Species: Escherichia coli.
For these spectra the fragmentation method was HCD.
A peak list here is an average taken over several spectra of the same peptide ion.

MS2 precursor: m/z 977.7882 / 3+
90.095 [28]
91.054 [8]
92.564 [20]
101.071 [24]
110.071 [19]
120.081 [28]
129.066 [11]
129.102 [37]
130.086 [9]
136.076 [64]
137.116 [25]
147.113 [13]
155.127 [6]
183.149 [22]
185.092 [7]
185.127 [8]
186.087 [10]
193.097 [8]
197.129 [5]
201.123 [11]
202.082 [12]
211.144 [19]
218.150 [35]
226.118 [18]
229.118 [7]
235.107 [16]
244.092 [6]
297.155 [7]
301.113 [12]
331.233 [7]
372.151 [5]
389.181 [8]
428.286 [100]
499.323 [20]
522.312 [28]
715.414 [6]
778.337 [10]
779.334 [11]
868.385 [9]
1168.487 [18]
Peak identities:
m/z 147.11: y1
m/z 218.15: y2
m/z 331.23: y3
m/z 428.29: y4
m/z 499.32: y5
m/z 715.41: y7
m/z 129.07: b2
m/z 244.09: b3
m/z 868.39: b8
m/z 1168.49: b11
m/z 129.10: y1-H2O
m/z 130.09: y1-NH3
m/z 201.12: y2-NH3
m/z 779.33: b7-H2O
m/z 101.07: a2
m/z 183.15: internal PL-CO
m/z 185.13: internal LA
m/z 186.09: internal GQ
m/z 211.14: internal PL
m/z 229.12: internal DI
m/z 235.11: internal YA
m/z 301.11: internal GQD
m/z 372.15: internal AGQD
m/z 120.08: immonium F
m/z 136.08: immonium Y
First choice: GAN[Deamidated]FDKYAGQDIVSN[Deamidated]ASC[Carbamidomethyl]TTNCLAPLAK
Confidence: 45%
Close rivals: GAN[Deamidated]FDKYAGQDIVSNASC[Carbamidomethyl]TTN[Deamidated]CLAPLAK 40%
Localization is not certain.